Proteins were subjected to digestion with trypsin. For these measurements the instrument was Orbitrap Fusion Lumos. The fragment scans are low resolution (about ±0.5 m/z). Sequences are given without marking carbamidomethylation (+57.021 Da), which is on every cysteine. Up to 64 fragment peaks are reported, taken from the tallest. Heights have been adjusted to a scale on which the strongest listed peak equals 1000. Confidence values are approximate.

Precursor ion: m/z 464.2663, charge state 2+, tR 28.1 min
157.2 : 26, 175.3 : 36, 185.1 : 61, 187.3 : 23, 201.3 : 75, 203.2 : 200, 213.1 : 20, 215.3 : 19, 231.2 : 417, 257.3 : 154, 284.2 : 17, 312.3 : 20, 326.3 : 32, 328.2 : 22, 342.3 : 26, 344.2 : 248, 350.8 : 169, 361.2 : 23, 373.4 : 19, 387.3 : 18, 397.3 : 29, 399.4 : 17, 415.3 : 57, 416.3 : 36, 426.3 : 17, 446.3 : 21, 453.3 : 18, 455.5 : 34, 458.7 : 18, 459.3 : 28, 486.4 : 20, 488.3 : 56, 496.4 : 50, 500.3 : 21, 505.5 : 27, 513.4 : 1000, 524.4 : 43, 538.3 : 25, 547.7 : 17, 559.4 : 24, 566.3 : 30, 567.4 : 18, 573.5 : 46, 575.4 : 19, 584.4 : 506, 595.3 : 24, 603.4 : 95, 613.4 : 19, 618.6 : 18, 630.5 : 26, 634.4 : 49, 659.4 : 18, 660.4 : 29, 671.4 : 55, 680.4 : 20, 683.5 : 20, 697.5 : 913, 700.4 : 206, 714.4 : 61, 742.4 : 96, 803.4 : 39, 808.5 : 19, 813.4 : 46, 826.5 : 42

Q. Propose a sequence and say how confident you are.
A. TELAPALGR - 99%

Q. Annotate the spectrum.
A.
| m/z | ion |
|---|---|
| 513.4 | y5 |
| 697.5 | y7 |
| 584.4 | y6 |
| 231.2 | b2 |
| 344.2 | b3 |
| 203.2 | a2 |
| 257.3 | y5(2+) |
| 415.3 | b4 |
| 496.4 | y5-17 |
| 826.5 | y8 |
| 175.3 | y1 |
| 326.3 | b3-18 |
| 397.3 | b4-18 |
| 157.2 | y1-18 |
| 328.2 | y3-17 |

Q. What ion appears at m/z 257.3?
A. What appears at m/z 257.3 is y5(2+), namely the last 5 residues (PALGR), charge 2+.

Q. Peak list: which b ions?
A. b2, b3 and b4.